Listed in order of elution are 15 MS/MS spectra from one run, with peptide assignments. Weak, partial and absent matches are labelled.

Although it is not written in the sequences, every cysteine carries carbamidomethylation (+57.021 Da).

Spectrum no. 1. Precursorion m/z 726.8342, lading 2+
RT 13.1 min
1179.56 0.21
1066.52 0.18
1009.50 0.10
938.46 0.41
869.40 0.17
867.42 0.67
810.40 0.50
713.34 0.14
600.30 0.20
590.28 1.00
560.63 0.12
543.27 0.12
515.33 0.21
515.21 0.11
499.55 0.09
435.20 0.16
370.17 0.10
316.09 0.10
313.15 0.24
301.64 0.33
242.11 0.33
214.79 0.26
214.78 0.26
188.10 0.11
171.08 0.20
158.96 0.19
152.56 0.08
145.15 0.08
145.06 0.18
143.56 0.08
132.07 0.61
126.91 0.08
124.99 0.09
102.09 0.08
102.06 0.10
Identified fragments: 102.06 (imm E), 145.06 (b(2)), 171.08 (internal P(+15.99)G), 242.11 (internal P(+15.99)GA), 313.15 (internal P(+15.99)GAA), 370.17 (internal P(+15.99)GAAG), 515.21 (b(6)), 543.27 (y(5)), 590.28 (y(13)^2), 600.30 (y(6)), 713.34 (y(7)), 810.40 (y(8)), 867.42 (y(9)), 938.46 (y(10)), 1009.50 (y(11)), 1066.52 (y(12)), 1179.56 (y(13))
ID: SGEP(+15.99)GAAGPP(+15.99)GPP(+15.99)GEK
Probability: 70%
Lower-ranked matches: -

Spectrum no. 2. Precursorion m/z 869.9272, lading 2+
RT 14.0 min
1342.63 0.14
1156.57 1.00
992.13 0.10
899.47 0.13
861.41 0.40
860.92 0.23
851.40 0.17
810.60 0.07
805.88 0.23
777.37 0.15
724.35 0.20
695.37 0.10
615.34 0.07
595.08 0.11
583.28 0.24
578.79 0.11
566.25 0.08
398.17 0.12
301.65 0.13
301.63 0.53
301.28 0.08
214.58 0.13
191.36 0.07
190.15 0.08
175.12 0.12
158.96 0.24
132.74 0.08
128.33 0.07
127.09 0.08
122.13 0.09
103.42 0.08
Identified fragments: 175.12 (y(1)), 398.17 (internal PNGE), 566.25 (b(6)-17), 578.79 (y(13)^2), 583.28 (b(6)), 777.37 (y(17)^2), 805.88 (y(18)^2), 860.92 (parent-18^2), 861.41 (parent-17^2), 899.47 (y(10)), 1156.57 (y(13)), 1342.63 (y(15))
ID: KGPNGEP(+15.99)GSSGPAGNAGIR
Probability: 40%
Lower-ranked matches: -

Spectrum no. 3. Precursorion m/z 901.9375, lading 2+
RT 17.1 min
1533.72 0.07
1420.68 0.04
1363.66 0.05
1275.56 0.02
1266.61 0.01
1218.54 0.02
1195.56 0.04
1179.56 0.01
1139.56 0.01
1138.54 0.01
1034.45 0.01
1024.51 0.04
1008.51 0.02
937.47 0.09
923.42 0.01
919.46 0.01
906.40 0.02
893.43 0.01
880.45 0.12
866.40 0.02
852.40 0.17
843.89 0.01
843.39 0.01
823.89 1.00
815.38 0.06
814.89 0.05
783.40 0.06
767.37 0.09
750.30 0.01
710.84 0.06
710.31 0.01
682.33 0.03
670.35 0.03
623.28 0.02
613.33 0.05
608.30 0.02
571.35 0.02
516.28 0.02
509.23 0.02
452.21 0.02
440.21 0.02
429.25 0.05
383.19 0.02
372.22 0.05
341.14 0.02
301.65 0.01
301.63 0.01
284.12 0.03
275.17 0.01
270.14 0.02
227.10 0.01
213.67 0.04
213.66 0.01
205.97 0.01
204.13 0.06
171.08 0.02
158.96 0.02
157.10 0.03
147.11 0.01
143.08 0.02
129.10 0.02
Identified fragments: 129.10 (a(2)), 143.08 (internal GP(+15.99)-28), 147.11 (y(1)), 157.10 (b(2)), 171.08 (internal GP(+15.99)), 204.13 (y(2)), 227.10 (internal P(+15.99)P(+15.99)), 270.14 (b(3)), 275.17 (y(3)), 284.12 (internal GP(+15.99)P(+15.99)), 341.14 (internal GP(+15.99)P(+15.99)G), 372.22 (y(4)), 383.19 (b(4)), 429.25 (y(5)), 440.21 (b(5)), 452.21 (internal P(+15.99)P(+15.99)GPA), 509.23 (internal P(+15.99)P(+15.99)GPAG), 516.28 (y(6)), 608.30 (b(7)), 613.33 (y(7)), 670.35 (y(8)), 682.33 (y(16)^2), 710.84 (y(17)^2), 767.37 (y(18)^2), 783.40 (y(9)), 814.89 (y(19)-18^2), 815.38 (y(19)-17^2), 823.89 (y(19)^2), 843.39 (y(20)-18^2), 843.89 (y(20)-17^2), 852.40 (y(20)^2), 866.40 (b(10)), 880.45 (y(10)), 893.43 (parent-17^2), 906.40 (b(11)-17), 919.46 (y(11)-18), 923.42 (b(11)), 937.47 (y(11)), 1024.51 (y(12)), 1138.54 (y(13)), 1195.56 (y(14)), 1266.61 (y(15)), 1363.66 (y(16)), 1420.68 (y(17)), 1533.72 (y(18))
ID: VGP(+15.99)P(+15.99)GPAGNSGPP(+15.99)GPSGPAGK
Probability: 90%
Lower-ranked matches: -

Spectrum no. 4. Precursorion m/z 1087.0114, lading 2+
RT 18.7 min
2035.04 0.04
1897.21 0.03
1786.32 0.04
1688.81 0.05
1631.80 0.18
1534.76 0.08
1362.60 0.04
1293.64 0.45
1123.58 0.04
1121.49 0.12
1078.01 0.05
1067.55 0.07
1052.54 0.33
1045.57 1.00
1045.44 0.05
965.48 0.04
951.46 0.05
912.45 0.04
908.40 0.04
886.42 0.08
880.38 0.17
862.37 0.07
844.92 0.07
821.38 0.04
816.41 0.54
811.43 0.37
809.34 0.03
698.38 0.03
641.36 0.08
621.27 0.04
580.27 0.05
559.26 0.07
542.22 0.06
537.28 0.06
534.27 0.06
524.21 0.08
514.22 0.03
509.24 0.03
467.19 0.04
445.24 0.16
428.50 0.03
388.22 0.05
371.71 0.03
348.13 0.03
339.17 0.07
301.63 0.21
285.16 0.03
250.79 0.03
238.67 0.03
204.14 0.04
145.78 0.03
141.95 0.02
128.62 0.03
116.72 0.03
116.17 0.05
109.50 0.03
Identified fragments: 204.14 (y(2)), 339.17 (internal P(+15.99)AGP), 388.22 (y(4)), 445.24 (y(5)), 467.19 (b(6)-18), 524.21 (b(7)-18), 542.22 (b(7)), 621.27 (b(8)-18), 641.36 (y(7)), 698.38 (y(8)), 809.34 (b(10)), 811.43 (y(9)), 816.41 (y(19)^2), 844.92 (y(20)^2), 862.37 (b(11)-18), 880.38 (b(11)), 965.48 (y(23)^2), 1052.54 (y(12)), 1078.01 (parent-18^2), 1121.49 (b(14)), 1123.58 (y(13)), 1293.64 (y(15)), 1362.60 (b(17)), 1534.76 (y(18)), 1631.80 (y(19)), 1688.81 (y(20))
ID: GEGGP(+15.99)AGPP(+15.99)GAP(+15.99)GAP(+15.99)GAP(+15.99)GPVGPSGK
Probability: 70%
Lower-ranked matches: -

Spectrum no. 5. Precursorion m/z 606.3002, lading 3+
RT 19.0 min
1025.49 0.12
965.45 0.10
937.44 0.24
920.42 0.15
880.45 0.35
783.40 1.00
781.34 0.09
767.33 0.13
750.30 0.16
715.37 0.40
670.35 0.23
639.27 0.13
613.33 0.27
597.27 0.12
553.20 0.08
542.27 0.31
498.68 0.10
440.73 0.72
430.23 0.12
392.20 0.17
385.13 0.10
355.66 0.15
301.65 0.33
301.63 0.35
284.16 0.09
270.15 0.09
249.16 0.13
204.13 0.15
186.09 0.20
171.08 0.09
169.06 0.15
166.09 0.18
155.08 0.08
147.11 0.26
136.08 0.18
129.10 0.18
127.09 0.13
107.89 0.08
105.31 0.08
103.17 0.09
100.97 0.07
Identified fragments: 127.09 (internal GP-28), 129.10 (y(1)-18), 147.11 (y(1)), 155.08 (internal GP), 171.08 (internal GP(+15.99)), 186.09 (internal NA), 204.13 (y(2)), 284.16 (b(3)), 392.20 (y(9)^2), 440.73 (y(10)^2), 613.33 (y(7)), 670.35 (y(8)), 783.40 (y(9)), 880.45 (y(10)), 920.42 (b(11)-17), 937.44 (b(11))
ID: LGP(+15.99)P(+15.99)GPSGNAGPP(+15.99)GPSGPAGK
Probability: 30%
Lower-ranked matches: -

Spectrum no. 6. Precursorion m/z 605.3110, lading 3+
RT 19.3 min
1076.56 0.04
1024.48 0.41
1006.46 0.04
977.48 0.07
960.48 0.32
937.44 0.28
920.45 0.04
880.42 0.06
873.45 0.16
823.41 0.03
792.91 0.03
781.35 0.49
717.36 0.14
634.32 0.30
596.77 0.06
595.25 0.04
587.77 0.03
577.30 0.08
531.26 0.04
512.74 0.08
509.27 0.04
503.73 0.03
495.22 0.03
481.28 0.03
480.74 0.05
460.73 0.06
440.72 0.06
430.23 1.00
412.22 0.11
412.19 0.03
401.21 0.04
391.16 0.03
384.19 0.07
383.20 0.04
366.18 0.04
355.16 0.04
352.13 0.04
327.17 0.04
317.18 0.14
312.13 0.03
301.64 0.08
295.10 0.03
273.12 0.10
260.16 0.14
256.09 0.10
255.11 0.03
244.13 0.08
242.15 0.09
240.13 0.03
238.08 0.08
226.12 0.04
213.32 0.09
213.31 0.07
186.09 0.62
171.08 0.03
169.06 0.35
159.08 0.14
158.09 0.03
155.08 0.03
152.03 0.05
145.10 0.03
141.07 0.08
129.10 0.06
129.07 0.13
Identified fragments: 129.10 (y(1)-18), 141.07 (b(2)-18), 159.08 (b(2)), 317.18 (y(3)), 327.17 (b(4)), 366.18 (b(5)-18), 384.19 (b(5)), 460.73 (y(10)^2), 792.91 (y(18)^2), 823.41 (y(9)), 920.45 (y(10)), 977.48 (y(11)), 1076.56 (y(12))
ID: TGAPGP(+15.99)AGIVGPGGPTGHP(+15.99)GK
Probability: 35%
Lower-ranked matches: -

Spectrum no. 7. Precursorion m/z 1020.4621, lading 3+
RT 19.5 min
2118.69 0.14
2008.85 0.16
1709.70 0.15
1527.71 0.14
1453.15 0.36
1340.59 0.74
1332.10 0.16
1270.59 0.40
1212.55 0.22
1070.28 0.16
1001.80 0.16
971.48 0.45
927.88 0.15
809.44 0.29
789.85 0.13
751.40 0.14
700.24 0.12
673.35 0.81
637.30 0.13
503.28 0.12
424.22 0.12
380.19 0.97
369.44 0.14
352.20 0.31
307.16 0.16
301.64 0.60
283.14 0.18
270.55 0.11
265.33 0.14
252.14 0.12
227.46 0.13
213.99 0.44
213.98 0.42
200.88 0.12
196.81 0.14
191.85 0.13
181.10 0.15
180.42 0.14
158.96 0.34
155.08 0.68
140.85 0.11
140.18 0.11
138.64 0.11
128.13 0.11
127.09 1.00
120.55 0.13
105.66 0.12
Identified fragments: 127.09 (a(2)), 155.08 (b(2)), 252.14 (b(3)), 352.20 (a(5)), 380.19 (b(5)), 503.28 (y(5)), 637.30 (b(8)), 673.35 (y(7)), 971.48 (y(10)), 1270.59 (y(13)), 1332.10 (y(28)-17^2), 1340.59 (y(28)^2), 1453.15 (y(31)^2), 1527.71 (y(16))
ID: GPPGAP(+15.99)GSP(+15.99)GAQGFQGHAGEP(+15.99)GEP(+15.99)GQP(+15.99)GP(+15.99)VGSK
Probability: 35%
Lower-ranked matches: -

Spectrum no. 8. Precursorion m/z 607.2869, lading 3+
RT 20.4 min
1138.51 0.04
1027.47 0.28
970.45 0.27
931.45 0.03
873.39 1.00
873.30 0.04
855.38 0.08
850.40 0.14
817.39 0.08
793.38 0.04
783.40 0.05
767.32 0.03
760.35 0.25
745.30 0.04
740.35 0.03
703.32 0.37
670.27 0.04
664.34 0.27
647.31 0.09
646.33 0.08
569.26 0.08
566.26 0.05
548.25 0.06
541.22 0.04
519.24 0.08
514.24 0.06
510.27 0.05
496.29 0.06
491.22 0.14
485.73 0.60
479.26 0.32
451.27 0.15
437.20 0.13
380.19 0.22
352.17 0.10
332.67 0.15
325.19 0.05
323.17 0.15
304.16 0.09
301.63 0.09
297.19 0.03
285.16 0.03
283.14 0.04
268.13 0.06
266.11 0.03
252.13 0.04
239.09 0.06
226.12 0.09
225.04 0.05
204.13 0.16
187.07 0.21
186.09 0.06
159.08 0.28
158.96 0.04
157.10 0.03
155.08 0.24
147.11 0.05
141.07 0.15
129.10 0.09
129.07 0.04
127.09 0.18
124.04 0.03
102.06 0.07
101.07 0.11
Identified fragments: 101.07 (imm Q), 102.06 (imm E), 127.09 (internal PG-28), 129.07 (internal AG), 129.10 (y(1)-18), 147.11 (y(1)), 155.08 (internal PG), 157.10 (internal GV), 159.08 (a(2)), 186.09 (internal QG), 187.07 (b(2)), 204.13 (y(2)), 226.12 (internal GPA), 252.13 (internal PGP), 266.11 (b(3)-18), 268.13 (internal GPP(+15.99)), 283.14 (internal QGP), 285.16 (internal GVQ), 323.17 (internal PGPA), 325.19 (internal PAGV), 352.17 (y(7)^2), 380.19 (internal PGPAG), 437.20 (y(9)^2), 479.26 (internal PGPAGV), 485.73 (y(10)^2), 491.22 (b(6)-18), 510.27 (internal PAGVQG), 514.24 (y(11)^2), 519.24 (y(5)), 541.22 (internal P(+15.99)GPSGE), 548.25 (b(7)-18), 566.26 (b(7)), 569.26 (y(12)-18^2), 647.31 (b(8)-18), 703.32 (y(7)), 760.35 (y(8)), 793.38 (b(9)), 817.39 (y(18)^2), 850.40 (b(10)), 855.38 (y(9)-18), 873.39 (y(9)), 970.45 (y(10)), 1027.47 (y(11)), 1138.51 (y(12)-17)
ID: GEPGPAGVQGPP(+15.99)GPSGEEGK
Probability: 75%
Lower-ranked matches: -

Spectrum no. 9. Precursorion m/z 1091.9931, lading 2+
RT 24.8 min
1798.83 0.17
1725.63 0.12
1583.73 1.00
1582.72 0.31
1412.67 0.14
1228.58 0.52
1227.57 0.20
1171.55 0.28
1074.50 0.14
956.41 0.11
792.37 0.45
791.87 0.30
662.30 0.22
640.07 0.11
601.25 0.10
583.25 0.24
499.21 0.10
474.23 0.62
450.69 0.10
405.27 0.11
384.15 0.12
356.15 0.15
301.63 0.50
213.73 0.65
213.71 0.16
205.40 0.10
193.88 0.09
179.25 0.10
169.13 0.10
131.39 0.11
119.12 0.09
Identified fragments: 356.15 (internal P(+15.99)GGQ), 474.23 (y(4)), 583.25 (b(8)-18), 601.25 (b(8)), 662.30 (y(6)), 791.87 (y(16)^2), 792.37 (y(16)^2+i), 956.41 (b(12)), 1227.57 (y(12)), 1412.67 (y(14)), 1582.72 (y(16))
ID: GEAGASGAP(+15.99)GGQGPP(+15.99)GLQGMP(+15.99)GER
Probability: 35%
Lower-ranked matches: -

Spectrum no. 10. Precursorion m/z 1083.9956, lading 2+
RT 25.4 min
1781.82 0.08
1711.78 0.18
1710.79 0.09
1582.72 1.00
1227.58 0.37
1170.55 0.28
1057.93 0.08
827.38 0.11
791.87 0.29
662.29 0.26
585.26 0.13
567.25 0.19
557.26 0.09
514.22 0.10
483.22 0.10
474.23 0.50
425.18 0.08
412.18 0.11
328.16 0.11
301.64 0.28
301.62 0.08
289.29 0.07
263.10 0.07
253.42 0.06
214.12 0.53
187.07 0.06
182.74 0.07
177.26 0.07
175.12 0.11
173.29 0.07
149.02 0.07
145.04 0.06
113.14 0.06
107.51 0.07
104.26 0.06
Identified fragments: 175.12 (y(1)), 187.07 (b(2)), 474.23 (y(4)), 514.22 (b(7)), 557.26 (a(8)), 567.25 (b(8)-18), 585.26 (b(8)), 662.29 (y(6)), 791.87 (y(16)^2), 827.38 (y(17)^2), 1170.55 (y(11)), 1227.58 (y(12)), 1582.72 (y(16)), 1710.79 (y(18)), 1711.78 (y(18)+i), 1781.82 (y(19))
ID: GEAGAAGAP(+15.99)GGQGPP(+15.99)GLQGMP(+15.99)GER
Probability: 35%
Lower-ranked matches: -

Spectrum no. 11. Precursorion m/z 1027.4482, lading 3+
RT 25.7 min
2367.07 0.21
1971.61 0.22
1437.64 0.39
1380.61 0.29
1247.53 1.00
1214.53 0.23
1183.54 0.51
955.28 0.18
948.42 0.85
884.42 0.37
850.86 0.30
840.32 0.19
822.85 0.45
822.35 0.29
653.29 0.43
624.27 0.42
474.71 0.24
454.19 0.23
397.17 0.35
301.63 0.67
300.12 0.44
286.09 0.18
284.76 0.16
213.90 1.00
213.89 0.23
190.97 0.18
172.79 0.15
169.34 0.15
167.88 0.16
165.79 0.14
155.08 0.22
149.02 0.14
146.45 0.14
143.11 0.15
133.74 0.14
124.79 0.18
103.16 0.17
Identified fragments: 155.08 (b(2)), 300.12 (internal GEP(+15.99)), 397.17 (internal P(+15.99)PGE), 454.19 (internal PGEP(+15.99)G), 474.71 (y(10)^2), 624.27 (y(13)^2), 653.29 (b(8)), 822.35 (y(17)^2), 822.85 (y(17)^2+i), 850.86 (y(18)^2), 884.42 (y(10)-64), 948.42 (y(10)), 1183.54 (y(13)-64), 1214.53 (y(25)^2), 1247.53 (y(13)), 1380.61 (b(15)), 1437.64 (b(16))
ID: GPP(+15.99)GPSGSP(+15.99)GPQGFQGP(+15.99)PGEP(+15.99)GEP(+15.99)GSSGAM(+15.99)GPR
Probability: 20%
Lower-ranked matches: GPPGP(+15.99)SGSP(+15.99)GPQGFQGPP(+15.99)GEP(+15.99)GEP(+15.99)GSSGAM(+15.99)GPR (20%)

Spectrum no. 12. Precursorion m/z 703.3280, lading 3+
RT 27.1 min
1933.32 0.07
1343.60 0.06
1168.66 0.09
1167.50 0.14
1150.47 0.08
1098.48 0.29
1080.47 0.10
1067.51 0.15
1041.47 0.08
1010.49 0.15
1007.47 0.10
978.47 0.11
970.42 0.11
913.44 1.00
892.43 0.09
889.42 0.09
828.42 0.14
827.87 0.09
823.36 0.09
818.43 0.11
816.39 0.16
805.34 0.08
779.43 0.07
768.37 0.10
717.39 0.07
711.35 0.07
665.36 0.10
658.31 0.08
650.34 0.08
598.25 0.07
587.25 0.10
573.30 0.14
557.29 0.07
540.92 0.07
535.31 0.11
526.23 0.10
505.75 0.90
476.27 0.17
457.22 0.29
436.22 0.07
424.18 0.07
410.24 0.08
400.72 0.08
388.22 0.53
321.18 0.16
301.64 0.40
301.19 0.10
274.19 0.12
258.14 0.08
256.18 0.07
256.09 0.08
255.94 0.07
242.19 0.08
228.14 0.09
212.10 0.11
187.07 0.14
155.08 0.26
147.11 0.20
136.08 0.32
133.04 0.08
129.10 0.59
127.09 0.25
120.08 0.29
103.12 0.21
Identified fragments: 120.08 (imm F), 127.09 (internal GP-28), 129.10 (y(1)-18), 147.11 (y(1)), 155.08 (internal GP), 187.07 (b(2)), 256.09 (b(3)-18), 258.14 (y(3)-17), 388.22 (y(4)), 436.22 (internal PP(+15.99)GPA), 457.22 (y(10)^2), 505.75 (y(11)^2), 526.23 (internal PGADGQ), 573.30 (y(6)), 598.25 (b(7)), 805.34 (b(10)-18), 816.39 (y(9)), 823.36 (b(10)), 889.42 (y(20)^2), 913.44 (y(10)), 970.42 (b(11)), 1010.49 (y(11)), 1041.47 (b(12)), 1067.51 (y(12)), 1080.47 (b(13)-18), 1098.48 (b(13))
ID: GESGPP(+15.99)GPAGFAGPPGADGQP(+15.99)GAK
Probability: 70%
Lower-ranked matches: -

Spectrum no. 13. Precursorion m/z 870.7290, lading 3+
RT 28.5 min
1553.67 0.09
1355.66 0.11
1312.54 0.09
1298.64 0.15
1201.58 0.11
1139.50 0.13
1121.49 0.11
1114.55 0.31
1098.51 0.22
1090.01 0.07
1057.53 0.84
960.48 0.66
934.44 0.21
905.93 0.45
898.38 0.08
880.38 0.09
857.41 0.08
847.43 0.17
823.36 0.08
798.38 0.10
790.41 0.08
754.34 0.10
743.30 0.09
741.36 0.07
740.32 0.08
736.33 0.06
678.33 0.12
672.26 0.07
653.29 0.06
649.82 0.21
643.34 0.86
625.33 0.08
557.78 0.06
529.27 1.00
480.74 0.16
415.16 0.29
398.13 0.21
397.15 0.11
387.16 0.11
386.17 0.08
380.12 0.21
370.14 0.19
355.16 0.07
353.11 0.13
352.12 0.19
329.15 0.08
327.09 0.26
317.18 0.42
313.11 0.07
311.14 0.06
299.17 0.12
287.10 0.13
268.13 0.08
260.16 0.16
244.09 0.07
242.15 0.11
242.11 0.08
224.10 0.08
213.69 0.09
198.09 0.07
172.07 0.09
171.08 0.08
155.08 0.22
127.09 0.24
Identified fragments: 127.09 (internal GP-28), 155.08 (internal GP), 171.08 (internal P(+15.99)G), 172.07 (b(2)), 242.11 (internal GAP(+15.99)), 242.15 (y(2)-18), 244.09 (internal DGA), 260.16 (y(2)), 268.13 (internal GPP(+15.99)), 287.10 (b(3)), 299.17 (y(3)-18), 317.18 (y(3)), 327.09 (b(4)-17), 329.15 (internal AP(+15.99)GS), 355.16 (internal PP(+15.99)GS), 386.17 (internal P(+15.99)GSAG), 387.16 (a(5)), 397.15 (b(5)-18), 398.13 (b(5)-17), 415.16 (b(5)), 480.74 (y(10)^2), 529.27 (y(11)^2), 557.78 (y(12)^2), 643.34 (y(7)), 649.82 (y(14)^2), 672.26 (b(8)), 678.33 (y(15)^2), 743.30 (b(9)), 790.41 (y(8)), 847.43 (y(9)), 857.41 (y(19)^2), 905.93 (y(20)^2), 934.44 (y(21)^2), 960.48 (y(10)), 1057.53 (y(11)), 1098.51 (y(25)^2), 1114.55 (y(12)), 1201.58 (y(13)), 1298.64 (y(14)), 1312.54 (b(16)), 1355.66 (y(15))
ID: GNDGAP(+15.99)GSAGPP(+15.99)GSTGPSGPP(+15.99)GFP(+15.99)GGVGP(+15.99)K
Probability: 70%
Lower-ranked matches: -

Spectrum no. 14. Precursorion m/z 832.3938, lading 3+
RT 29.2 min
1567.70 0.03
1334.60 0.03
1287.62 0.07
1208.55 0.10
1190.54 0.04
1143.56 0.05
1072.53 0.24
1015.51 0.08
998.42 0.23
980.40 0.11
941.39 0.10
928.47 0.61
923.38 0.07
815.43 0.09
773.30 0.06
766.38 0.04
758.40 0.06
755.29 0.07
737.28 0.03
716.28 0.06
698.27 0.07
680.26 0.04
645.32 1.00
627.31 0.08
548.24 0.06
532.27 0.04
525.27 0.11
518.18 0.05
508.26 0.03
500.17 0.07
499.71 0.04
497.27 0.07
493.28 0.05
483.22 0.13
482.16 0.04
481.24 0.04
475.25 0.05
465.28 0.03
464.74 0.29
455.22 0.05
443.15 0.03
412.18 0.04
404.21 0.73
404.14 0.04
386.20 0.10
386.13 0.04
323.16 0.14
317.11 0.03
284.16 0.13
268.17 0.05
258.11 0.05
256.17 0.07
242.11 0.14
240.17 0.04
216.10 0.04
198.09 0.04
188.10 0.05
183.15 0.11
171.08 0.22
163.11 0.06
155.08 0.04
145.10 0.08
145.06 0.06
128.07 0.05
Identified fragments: no ion series assigned
ID: not identified

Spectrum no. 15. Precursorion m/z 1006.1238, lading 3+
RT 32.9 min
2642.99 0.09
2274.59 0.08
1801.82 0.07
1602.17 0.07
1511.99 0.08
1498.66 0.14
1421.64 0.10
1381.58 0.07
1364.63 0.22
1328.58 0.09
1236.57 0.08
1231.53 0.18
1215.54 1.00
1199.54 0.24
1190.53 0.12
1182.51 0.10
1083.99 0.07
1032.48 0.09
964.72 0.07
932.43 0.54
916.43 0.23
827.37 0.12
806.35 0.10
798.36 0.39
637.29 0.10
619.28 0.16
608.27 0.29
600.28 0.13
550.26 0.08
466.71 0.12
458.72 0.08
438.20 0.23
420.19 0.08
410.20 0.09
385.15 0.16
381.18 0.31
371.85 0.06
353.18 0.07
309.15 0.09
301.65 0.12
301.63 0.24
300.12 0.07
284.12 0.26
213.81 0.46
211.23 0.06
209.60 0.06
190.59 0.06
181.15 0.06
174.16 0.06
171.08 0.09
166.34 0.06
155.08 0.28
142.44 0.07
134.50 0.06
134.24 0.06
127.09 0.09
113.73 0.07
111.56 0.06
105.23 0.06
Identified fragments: 127.09 (a(2)), 155.08 (b(2)), 171.08 (internal P(+15.99)G), 284.12 (internal PGE), 300.12 (internal GEP(+15.99)), 309.15 (b(4)), 381.18 (internal PPGE), 458.72 (y(10)^2), 550.26 (b(7)), 600.28 (internal P(+15.99)GPQGF), 608.27 (y(13)^2), 619.28 (b(8)-18), 637.29 (b(8)), 798.36 (y(17)^2), 916.43 (y(10)), 1032.48 (b(12)), 1190.53 (y(25)^2), 1215.54 (y(13)), 1236.57 (b(14)), 1364.63 (b(15)), 1421.64 (b(16)), 1498.66 (y(16)), 1801.82 (b(20))
ID: GPPGPSGSP(+15.99)GPQGFQGPPGEP(+15.99)GEP(+15.99)GASGAMGPR
Probability: 15%
Lower-ranked matches: GPPGPSGSP(+15.99)GPQGFQGPPGEPGEP(+15.99)GASGAM(+15.99)GPR (10%); GPPGPSGSP(+15.99)GPQGFQGPP(+15.99)GEPGEP(+15.99)GASGAMGPR (5%)

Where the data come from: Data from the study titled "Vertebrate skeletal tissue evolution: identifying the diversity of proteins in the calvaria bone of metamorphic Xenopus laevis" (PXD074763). The analysed material came from Xenopus laevis. Sample conditions: material: calvaria bone (frontoparietal); time: stage NF60 (metamorphic tadpole). Proteins were proteolysed with trypsin. Acquisition: HCD on Q Exactive HF-X.